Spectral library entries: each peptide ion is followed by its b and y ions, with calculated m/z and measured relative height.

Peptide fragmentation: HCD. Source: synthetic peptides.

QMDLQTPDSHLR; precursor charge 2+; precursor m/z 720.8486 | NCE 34
```text
724.374 [100] y6
825.421 [64] y7
953.480 [46] y8
512.294 [46] y4
1181.591 [41] y10
175.119 [31] y1
375.133 [16] b3
288.203 [13] y2
1066.564 [12] y9
1312.631 [10] y11
260.106 [8] b2
627.321 [6] y5
488.217 [5] b4
425.262 [5] y3
```

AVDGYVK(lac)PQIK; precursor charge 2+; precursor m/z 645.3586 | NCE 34
```text
485.308 [100] y4
685.424 [35] y5
1119.604 [30] y9
784.493 [27] y6
171.113 [22] b2
1004.578 [14] y8
147.113 [13] y1
260.197 [8] y2
947.556 [8] y7
286.140 [6] b3
506.225 [5] b5
343.161 [4] b4
388.255 [2] y3
605.293 [2] b6
392.750 [2] y6²⁺
474.282 [1] y7²⁺
```

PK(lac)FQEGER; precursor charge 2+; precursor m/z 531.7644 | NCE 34
```text
175.119 [100] y1
765.353 [77] y6
965.469 [43] y7
298.176 [26] b2
618.284 [18] y5
304.162 [12] y2
361.183 [11] y3
490.226 [7] y4
483.238 [4] y7²⁺
445.245 [3] b3
```

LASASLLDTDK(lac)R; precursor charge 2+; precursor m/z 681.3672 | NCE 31
```text
819.421 [100] y6
706.337 [91] y5
1019.537 [73] y8
375.235 [68] y2
185.128 [63] b2
175.119 [62] y1
272.160 [53] b3
591.310 [50] y4
1177.606 [41] y10
932.505 [40] y7
1090.574 [27] y9
490.262 [16] y3
1248.643 [14] y11
430.230 [11] b5
343.198 [10] b4
543.314 [4] b6
624.825 [4] y11²⁺
410.214 [3] y6²⁺
594.311 [2] b11²⁺
545.791 [2] y9²⁺
771.425 [1] b8
1187.615 [1] b11
```

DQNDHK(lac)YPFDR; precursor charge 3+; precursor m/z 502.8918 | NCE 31
```text
534.267 [100] y4
175.119 [36] y1
267.637 [35] y4²⁺
632.291 [34] y9²⁺
697.330 [25] y5
244.093 [19] b2
437.214 [16] y3
575.270 [10] y8²⁺
517.756 [10] y7²⁺
897.446 [9] y6
810.338 [7] b6
290.146 [7] y2
610.222 [3] b5
405.672 [3] b6²⁺
973.401 [2] b7
696.321 [1] y10²⁺
349.169 [1] y5²⁺
487.204 [1] b7²⁺
473.163 [1] b4
1034.505 [1] y7
449.227 [1] y6²⁺
```

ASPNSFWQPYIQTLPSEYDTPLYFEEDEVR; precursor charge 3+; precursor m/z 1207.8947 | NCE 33
```text
1296.611 [100] y10
923.411 [45] y7
1397.658 [42] y11
1086.474 [37] y8
175.119 [31] y1
918.410 [20] b8
1988.876 [20] y16
1675.749 [17] y13
403.230 [15] y3
274.187 [14] y2
776.342 [13] y6
1199.558 [12] y9
647.299 [12] y5
1512.685 [12] y12
518.257 [12] y4
1419.669 [10] b12
790.352 [7] b7
648.809 [7] y10²⁺
```

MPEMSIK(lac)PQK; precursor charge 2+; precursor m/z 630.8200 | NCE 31
```text
372.224 [100] y3
565.300 [64] y9²⁺
147.113 [64] y1
358.143 [39] b3
772.456 [27] y6
903.497 [26] y7
572.340 [22] y4
1032.539 [19] y8
689.300 [7] b6
1129.592 [7] y9
685.424 [5] y5
489.184 [4] b4
576.216 [4] b5
275.171 [2] y2
889.416 [1] b7
986.469 [1] b8
```

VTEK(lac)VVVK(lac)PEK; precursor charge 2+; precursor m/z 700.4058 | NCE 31
```text
373.208 [100] y3
771.461 [66] y6
870.529 [52] y7
573.324 [39] y4
672.393 [34] y5
530.282 [25] b4
330.166 [23] b3
201.123 [23] b2
147.113 [19] y1
1070.646 [18] y8
629.350 [14] b5
1199.688 [13] y9
535.826 [6] y8²⁺
728.419 [5] b6
276.155 [5] y2
827.487 [3] b7
1027.603 [2] b8
1300.736 [2] y10
650.872 [1] y10²⁺
600.348 [1] y9²⁺
1124.656 [1] b9
```

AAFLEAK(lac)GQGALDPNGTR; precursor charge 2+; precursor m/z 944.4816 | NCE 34
```text
544.284 [100] y5
1085.533 [32] y11
175.119 [22] y1
290.150 [21] b3
900.453 [15] y9
1356.687 [11] y13
1285.650 [10] y12
1485.729 [8] y14
532.277 [6] b5
403.234 [6] b4
659.311 [5] y6
843.432 [5] y8
1028.512 [5] y10
143.081 [4] b2
1344.679 [3] b13
333.188 [3] y3
603.314 [3] b6
```

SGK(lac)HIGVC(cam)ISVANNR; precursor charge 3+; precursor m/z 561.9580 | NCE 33
```text
660.342 [100] y6
474.242 [65] y4
573.310 [38] y5
601.819 [38] y11²⁺
751.410 [32] b7
773.426 [22] y7
652.341 [17] b6
595.320 [14] b5
403.205 [13] y3
482.236 [13] b4
175.119 [9] y1
376.208 [3] b7²⁺
345.177 [3] b3
289.162 [3] y2
326.674 [2] b6²⁺
145.061 [1] b2
287.159 [1] y5²⁺
605.816 [1] b11²⁺
330.675 [1] y6²⁺
```

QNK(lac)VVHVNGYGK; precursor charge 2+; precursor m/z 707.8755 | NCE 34
```text
774.389 [100] y7
873.458 [94] y8
204.134 [76] y2
538.262 [70] y5
972.526 [56] y9
637.330 [56] y6
443.225 [48] b3
147.113 [41] y1
424.219 [40] y4
1172.642 [26] y10
367.198 [24] y3
243.109 [23] b2
542.293 [15] b4
643.846 [12] y11²⁺
1286.685 [10] y11
778.421 [9] b6
586.825 [8] y10²⁺
1268.638 [7] b11
877.489 [7] b7
387.698 [6] y7²⁺
```

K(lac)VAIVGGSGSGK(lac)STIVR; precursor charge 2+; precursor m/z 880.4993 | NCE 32
```text
371.229 [100] b3
1177.617 [86] y12
300.192 [45] b2
1276.686 [43] y13
1460.807 [42] y15
175.119 [34] y1
484.313 [27] b4
976.542 [21] y9
1389.770 [21] y14
1120.596 [15] y11
1063.574 [7] y10
775.467 [7] y6
793.443 [6] b16²⁺
589.312 [6] y12²⁺
638.846 [5] y13²⁺
1559.875 [4] y16
488.319 [4] y4
575.351 [4] y5
274.187 [3] y2
1373.727 [3] b14
687.367 [3] b14²⁺
780.441 [3] y16²⁺
919.521 [2] y8
387.271 [1] y3
```

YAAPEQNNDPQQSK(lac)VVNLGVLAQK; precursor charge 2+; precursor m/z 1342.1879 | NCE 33
```text
459.293 [100] y4
842.509 [91] y8
615.382 [88] y6
346.208 [79] y3
941.578 [77] y9
728.466 [53] y7
1680.964 [52] y15
1040.646 [44] y10
275.171 [42] y2
1327.794 [26] y12
235.108 [20] b2
147.113 [19] y1
558.361 [17] y5
1189.619 [16] y21²⁺
1455.853 [16] y13
1003.412 [14] b9
1240.762 [14] y11
888.385 [10] b8
660.299 [10] b6
```

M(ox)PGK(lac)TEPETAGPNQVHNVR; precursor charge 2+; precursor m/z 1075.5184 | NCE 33
```text
1418.714 [100] y13
1020.533 [48] y9
175.119 [24] y1
525.289 [19] y4
1192.618 [19] y11
1547.756 [17] y14
1648.804 [17] y15
1091.570 [15] y10
963.512 [14] y8
245.095 [12] b2
388.230 [10] y3
709.860 [9] y13²⁺
866.459 [8] y7
502.233 [8] b4
302.117 [8] b3
```